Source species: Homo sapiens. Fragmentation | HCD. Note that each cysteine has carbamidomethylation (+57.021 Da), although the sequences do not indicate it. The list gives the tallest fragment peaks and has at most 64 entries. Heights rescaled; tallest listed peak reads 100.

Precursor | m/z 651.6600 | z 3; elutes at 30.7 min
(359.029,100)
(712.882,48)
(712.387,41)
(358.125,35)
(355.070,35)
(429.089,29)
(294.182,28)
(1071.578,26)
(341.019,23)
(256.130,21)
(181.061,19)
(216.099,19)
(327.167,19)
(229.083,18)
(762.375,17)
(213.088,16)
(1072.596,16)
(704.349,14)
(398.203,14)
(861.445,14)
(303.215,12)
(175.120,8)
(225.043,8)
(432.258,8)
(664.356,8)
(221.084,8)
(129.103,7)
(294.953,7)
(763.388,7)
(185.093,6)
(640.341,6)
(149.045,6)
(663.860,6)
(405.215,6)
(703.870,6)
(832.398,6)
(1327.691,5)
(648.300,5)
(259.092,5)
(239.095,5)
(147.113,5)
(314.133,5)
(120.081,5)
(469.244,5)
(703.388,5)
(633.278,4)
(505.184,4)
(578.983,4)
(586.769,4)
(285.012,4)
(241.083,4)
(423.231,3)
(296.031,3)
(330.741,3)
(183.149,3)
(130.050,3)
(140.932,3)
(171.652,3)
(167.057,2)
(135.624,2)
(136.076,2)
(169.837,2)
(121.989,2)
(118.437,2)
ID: SQPDTPPGTPLVSQDEKR isolated at M+1 - 0.85
Explained intensity: 25% | Backbone bonds with an ion: 9 of 17 | From protein: Bifunctional polynucleotide phosphatase/kinase (PNKP, Q96T60) | Order not fixed by the main ion series: S1-Q2, P3-T5, P7-T9, P10-L11, S13-D15
Fragment matches: y1 175.120 | b2 216.099 | int(PGT) 256.130 | y2 303.215 | int(PDT) 314.133 | y3 432.258 | y12²⁺ 663.860 | y12²⁺ 13C 664.356 | y13-NH3²⁺ 703.870 | y13²⁺ 712.387 | y6 762.375 | y7 861.445 | y9 1071.578